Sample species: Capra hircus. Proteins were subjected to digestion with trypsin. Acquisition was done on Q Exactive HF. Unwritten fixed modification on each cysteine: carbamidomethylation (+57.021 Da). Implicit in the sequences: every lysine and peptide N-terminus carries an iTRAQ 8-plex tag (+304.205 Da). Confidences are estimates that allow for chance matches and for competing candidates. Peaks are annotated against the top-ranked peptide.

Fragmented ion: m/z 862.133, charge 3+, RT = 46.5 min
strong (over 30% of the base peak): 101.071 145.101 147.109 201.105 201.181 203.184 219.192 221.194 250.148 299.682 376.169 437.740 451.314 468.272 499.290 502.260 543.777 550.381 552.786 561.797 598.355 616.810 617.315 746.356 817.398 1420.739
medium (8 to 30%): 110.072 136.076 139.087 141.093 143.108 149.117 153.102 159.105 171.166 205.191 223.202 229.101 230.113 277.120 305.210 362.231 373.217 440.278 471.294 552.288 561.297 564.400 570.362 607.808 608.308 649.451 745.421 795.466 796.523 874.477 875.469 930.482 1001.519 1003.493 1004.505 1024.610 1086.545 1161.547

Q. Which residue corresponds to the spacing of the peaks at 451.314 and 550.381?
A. That is a gap of 99.067, so it matches valine (V) (residue mass 99.068).

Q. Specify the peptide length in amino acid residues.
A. Number of residues: 18.

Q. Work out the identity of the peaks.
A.
451.314,y1+
550.381,y2+
649.451,y3+
796.523,y4+
1024.610,y6+
362.231,b1+
499.290,b2+
250.148,b2++
598.355,b3+
299.682,b3++
745.421,b4+
373.217,b4++
874.477,b5+
437.740,b5++
1003.493,b6+
502.260,b6++
552.786,b7++
616.810,b8++
1086.545,b7-H2O+
543.777,b7-H2O++
607.808,b8-H2O++
608.308,b8-NH3++
471.294,a2+
570.362,a3+
201.105,int(PM-CO)
229.101,int(PM)
230.113,int(TQ)
376.169,int(PMF)
101.071,imm Q
110.072,imm H
305.210,whole tag
617.315,b8++ M+1
1004.505,b6+ M+1

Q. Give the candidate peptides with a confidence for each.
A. GHVFEETQVAGTPMFVVK
Estimated confidence: near certain
Lower-ranked matches: n/a